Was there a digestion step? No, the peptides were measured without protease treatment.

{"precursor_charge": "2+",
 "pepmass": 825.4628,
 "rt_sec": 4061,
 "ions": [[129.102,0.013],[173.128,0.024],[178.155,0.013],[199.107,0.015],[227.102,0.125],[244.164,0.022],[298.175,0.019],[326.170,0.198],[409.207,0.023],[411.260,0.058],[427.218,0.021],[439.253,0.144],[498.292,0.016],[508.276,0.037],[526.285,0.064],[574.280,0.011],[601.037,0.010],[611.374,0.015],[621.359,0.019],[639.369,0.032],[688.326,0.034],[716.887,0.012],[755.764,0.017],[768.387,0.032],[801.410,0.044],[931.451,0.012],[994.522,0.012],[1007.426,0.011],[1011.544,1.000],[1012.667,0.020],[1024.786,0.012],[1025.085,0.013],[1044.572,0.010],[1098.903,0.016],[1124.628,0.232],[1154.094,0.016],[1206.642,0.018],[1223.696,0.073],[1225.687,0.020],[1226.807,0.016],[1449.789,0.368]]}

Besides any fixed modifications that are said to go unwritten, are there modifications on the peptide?
No.

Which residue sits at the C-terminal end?
K = lysine.

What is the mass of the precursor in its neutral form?
Computed: 1648.911 Da. Method: (m/z − 1.00728) × 2.

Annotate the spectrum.
129.102 [y1-H2O], 173.128 [a2], 199.107 [internal PE-CO], 227.102 [internal PE], 244.164 [y2], 298.175 [b3], 326.170 [internal PEV], 409.207 [b4-H2O], 427.218 [b4], 439.253 [internal LPEV], 498.292 [a5], 508.276 [b5-H2O], 526.285 [b5], 574.280 [y5], 611.374 [a6], 621.359 [b6-H2O], 639.369 [b6], 688.326 [y6], 716.887 [y13-NH3²⁺], 801.410 [y7], 994.522 [y9-NH3], 1011.544 [y9], 1124.628 [y10], 1223.696 [y11], 1449.789 [y13]

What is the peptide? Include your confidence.
1. SLPEVLPILNSNEPK	99%